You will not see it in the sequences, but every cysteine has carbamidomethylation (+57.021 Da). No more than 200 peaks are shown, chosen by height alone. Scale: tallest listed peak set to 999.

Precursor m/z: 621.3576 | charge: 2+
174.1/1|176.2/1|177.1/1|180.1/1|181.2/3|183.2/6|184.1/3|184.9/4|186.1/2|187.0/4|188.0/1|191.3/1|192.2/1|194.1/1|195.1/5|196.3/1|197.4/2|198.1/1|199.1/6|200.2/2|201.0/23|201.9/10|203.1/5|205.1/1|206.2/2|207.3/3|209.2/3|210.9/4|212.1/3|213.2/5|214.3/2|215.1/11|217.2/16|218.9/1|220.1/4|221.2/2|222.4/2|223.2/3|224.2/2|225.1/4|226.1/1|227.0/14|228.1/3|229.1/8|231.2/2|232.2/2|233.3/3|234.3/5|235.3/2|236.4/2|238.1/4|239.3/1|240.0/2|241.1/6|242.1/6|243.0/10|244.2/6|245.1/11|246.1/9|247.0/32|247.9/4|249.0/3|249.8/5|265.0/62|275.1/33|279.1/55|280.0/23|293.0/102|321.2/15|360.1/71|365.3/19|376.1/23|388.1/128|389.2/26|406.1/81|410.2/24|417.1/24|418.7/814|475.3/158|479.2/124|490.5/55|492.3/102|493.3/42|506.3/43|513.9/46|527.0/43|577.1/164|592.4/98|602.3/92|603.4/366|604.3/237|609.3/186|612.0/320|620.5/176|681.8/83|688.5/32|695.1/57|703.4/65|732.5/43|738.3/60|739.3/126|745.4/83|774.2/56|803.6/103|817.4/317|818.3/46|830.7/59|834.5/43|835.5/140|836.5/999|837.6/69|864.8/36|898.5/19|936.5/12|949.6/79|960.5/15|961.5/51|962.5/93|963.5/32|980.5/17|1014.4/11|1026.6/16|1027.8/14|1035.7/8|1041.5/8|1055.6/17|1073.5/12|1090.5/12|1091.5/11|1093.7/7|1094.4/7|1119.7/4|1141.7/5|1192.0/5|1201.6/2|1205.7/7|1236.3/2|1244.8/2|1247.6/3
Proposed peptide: EYLPFLNTLK[Label:2H(4)]
P(correct): 0.99
Chemical formula: C60H88[2H]4N12O16
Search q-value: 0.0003
Protein: Elongator complex protein 1 (ELP1, O95163)
Organism: Homo sapiens
Annotation: a2+ = 265.0 | b2-H2O+ = 275.1 | b2+ = 293.0 | b3-H2O+ = 388.1 | b3-H2O+ isotope = 389.2 | b3+ = 406.1 | y7++ = 418.7 | y8++ or a4+ = 475.3 | y4+ = 479.2 | y5+ = 592.4 | prec-H2O++ = 612.0 | y6+ = 739.3 | b6-H2O+ = 745.4 | y7+ = 836.5 | y7+ isotope = 837.6 | y8+ = 949.6 | b8-NH3+ = 961.5

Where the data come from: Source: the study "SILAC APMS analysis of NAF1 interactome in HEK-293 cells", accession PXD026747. Species of origin: Homo sapiens. Affinity purification of GFP-tagged H/ACA RNP proteins (NAF1, NHP2, GAR1) from inducible HEK293 cells with SILAC labelling against control cells without the tagged protein. The aim is to map the interactome and the assembly intermediates of box H/ACA RNPs. Sample conditions: strain: Flp-In T-REx 293; material: cells; time: 3 h induction. Proteins were proteolysed with trypsin. Data acquired on LTQ Orbitrap Elite. The fragment scans are low resolution (about ±0.5 m/z).